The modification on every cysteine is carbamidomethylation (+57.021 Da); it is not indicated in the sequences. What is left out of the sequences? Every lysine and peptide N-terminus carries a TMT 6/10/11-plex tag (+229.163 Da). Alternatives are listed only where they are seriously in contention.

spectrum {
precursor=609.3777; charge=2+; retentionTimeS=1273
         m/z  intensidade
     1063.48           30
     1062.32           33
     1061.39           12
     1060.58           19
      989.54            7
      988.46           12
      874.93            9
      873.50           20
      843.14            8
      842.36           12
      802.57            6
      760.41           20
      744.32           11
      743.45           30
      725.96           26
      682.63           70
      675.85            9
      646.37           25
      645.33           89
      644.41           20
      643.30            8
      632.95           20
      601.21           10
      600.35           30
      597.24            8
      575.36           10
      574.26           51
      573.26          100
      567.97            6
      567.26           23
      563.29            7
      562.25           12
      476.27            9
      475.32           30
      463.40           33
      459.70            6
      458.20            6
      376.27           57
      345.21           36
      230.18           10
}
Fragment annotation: 573.26 is b3 | 645.33 is y4 | 376.27 is y1 | 345.21 is b1 | 600.35 is precursor-H2O++ | 743.45 is b5 | 475.32 is y2 | 646.37 is y4 isotope | 873.50 is y6 | 644.41 is b4 | 760.41 is y5 | 842.36 is b6 | 744.32 is b5 isotope | 476.27 is y2 isotope
Candidate peptides:
- DLDAVVK (prob. 0.99)
Mods: only the fixed ones
Monoisotopic mass: 1216.7433 Da
Error: -2.0 ppm
Backbone bonds with an ion: 6 of 6
Protein: Transforming acidic coiled-coil-containing protein 3 (TACC3, Q9Y6A5)
Protein's organism: Homo sapiens
Neutral mass: 1216.741 Da

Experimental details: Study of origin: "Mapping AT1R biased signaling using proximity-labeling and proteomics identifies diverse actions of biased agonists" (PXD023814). Organism(s): Homo sapiens. Conditions of this sample: material: cells (streptavidin-enriched proximity-labeled proteins); genotype: doxycycline-inducible AT1R-APEX overexpression; extract: biotin-streptavidin enrichment; method: TMT multiplexed labeling, Orbitrap. Protease: trypsin. Note that fragmentation was by CID. Expect fragment mass errors of up to 0.5 m/z.